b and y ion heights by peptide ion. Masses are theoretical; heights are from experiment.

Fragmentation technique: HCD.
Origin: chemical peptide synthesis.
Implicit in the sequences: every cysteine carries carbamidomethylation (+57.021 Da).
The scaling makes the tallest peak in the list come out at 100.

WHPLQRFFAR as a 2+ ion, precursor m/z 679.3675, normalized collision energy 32
175.119 36 y1+
246.156 4 y2+
324.146 100 b2+
517.798 59 y8++
540.293 5 y4+
586.328 20 y9++
662.341 14 b5+
818.442 3 b6+
1034.589 34 y8+
1112.579 3 b8+
1183.616 9 b9+

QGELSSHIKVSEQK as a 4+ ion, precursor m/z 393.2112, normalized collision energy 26
147.113 22 y1+
275.171 15 y2+
295.661 3 y5++
323.522 15 y8+++
352.533 19 y9+++
359.708 8 y6++
381.544 100 y10+++
404.214 3 y3+
416.250 13 y7++
419.238 30 y11+++
462.253 2 y12+++
475.244 13 b13+++
481.260 2 y13+++
484.780 34 y8++
491.246 31 y4+
528.296 40 y9++
571.812 93 y10++
590.314 21 y5+
628.354 33 y11++
718.409 16 y6+
831.493 9 y7+

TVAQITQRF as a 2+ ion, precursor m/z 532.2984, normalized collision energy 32
201.123 37 b2+
272.160 7 b3+
276.150 1 y4++
322.187 3 y2+
332.692 1 y5++
396.722 1 y6++
400.219 5 b4+
432.240 1 y7++
449.759 1 b8++
450.246 6 y3+
513.303 1 b5+
551.294 37 y4+
664.378 42 y5+
792.436 26 y6+
863.473 100 y7+
962.542 2 y8+

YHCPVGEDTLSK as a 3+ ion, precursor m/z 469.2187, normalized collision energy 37
147.113 11 y1+
231.084 2 b3++
234.145 47 y2+
301.130 63 b2+
347.229 15 y3+
448.277 14 y4+
461.160 100 b3+
530.214 1 b9++
558.213 4 b4+
563.304 19 y5+
657.281 1 b5+
692.346 5 y6+
714.303 3 b6+
749.368 37 y7+

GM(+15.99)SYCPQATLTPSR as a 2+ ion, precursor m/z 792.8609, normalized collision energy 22
175.119 1 y1+
205.064 11 b2+
292.096 11 b3+
359.204 62 y3+
455.159 7 b4+
460.251 32 y4+
485.769 5 y9++
565.785 14 y10++
573.336 10 y5+
615.190 21 b5+
647.316 4 y11++
674.383 21 y6+
690.832 12 y12++
745.420 11 y7+
764.350 3 y13++
840.302 4 b7+
873.479 3 y8+
911.339 11 b8+
970.532 100 y9+
1012.386 6 b9+
1125.470 14 b10+
1130.562 40 y10+
1226.518 26 b11+
1293.626 9 y11+
1380.658 15 y12+
1410.603 1 b13+

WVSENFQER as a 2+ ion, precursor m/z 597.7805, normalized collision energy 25
175.119 3 y1+
286.155 30 b2+
304.162 3 y2+
347.169 1 y5++
373.187 3 b3+
432.220 5 y3+
455.207 2 y7++
502.230 1 b4+
504.741 1 y8++
579.289 6 y4+
616.273 1 b5+
693.331 9 y5+
763.341 1 b6+
822.374 8 y6+
891.400 2 b7+
909.406 100 y7+
1008.474 11 y8+
1020.442 1 b8+

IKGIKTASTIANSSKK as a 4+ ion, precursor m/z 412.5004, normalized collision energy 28
147.113 32 y1+
225.140 11 y4++
242.186 24 b2+
270.697 2 b5++
275.208 14 y2+
282.161 14 y5++
299.208 11 b3+
317.680 24 y6++
321.221 5 b6++
356.739 3 b7++
362.240 21 y3+
369.872 3 y11+++
374.222 19 y7++
400.255 7 b8++
412.292 2 b4+
412.570 32 y12+++
424.745 12 y8++
449.272 57 y4+
450.265 14 y13+++
450.779 41 b9++
468.261 26 y9++
469.272 57 y14+++
500.963 5 b15+++
503.780 15 y10++
507.321 15 b10++
511.970 49 y15+++
540.387 4 b5+
542.840 3 b11++
554.304 15 y11++
563.315 81 y5+
618.351 22 y12++
634.352 100 y6+
703.404 8 y14++
712.472 3 b7+
747.436 18 y7+
848.484 4 y8+
900.551 14 b9+
935.516 4 y9+